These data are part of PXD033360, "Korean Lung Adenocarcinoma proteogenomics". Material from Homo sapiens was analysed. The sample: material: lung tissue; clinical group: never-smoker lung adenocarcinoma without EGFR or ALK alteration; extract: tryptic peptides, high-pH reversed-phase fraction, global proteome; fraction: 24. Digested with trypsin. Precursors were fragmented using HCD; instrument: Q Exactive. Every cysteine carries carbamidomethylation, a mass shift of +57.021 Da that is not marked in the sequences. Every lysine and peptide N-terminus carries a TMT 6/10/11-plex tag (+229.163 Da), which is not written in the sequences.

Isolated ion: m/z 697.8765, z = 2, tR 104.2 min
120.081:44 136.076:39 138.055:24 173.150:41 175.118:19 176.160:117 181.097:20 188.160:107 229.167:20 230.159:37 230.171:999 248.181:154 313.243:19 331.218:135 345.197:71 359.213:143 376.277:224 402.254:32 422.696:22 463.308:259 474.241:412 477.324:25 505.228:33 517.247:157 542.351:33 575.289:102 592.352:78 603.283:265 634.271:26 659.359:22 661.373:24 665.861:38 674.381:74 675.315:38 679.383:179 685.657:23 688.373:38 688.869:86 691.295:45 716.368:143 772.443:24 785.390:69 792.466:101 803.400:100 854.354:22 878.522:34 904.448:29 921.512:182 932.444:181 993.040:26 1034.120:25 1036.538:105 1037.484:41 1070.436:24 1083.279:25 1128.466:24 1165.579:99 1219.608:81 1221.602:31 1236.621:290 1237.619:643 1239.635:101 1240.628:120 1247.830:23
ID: EDELSESK (prob. 99%)
Chemical formula: C53[13C]8H101N11[15N]2O23 | Calculated mass: 1393.7342 Da | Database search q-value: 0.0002 | Species: Homo sapiens
Peaks accounted for: {"whole tag": 230.171, "a1": 331.218, "b1": 359.213, "y1": 376.277, "y2": 463.308, "b2": 474.241, "a3": 575.289, "y3": 592.352, "b3": 603.283, "y4-18": 661.373, "y4": 679.383, "a4": 688.373, "parent-18(2+)": 688.869, "b4": 716.368, "b5-18": 785.390, "y5": 792.466, "b5": 803.400, "a6": 904.448, "y6": 921.512, "b6": 932.444, "y7": 1036.538}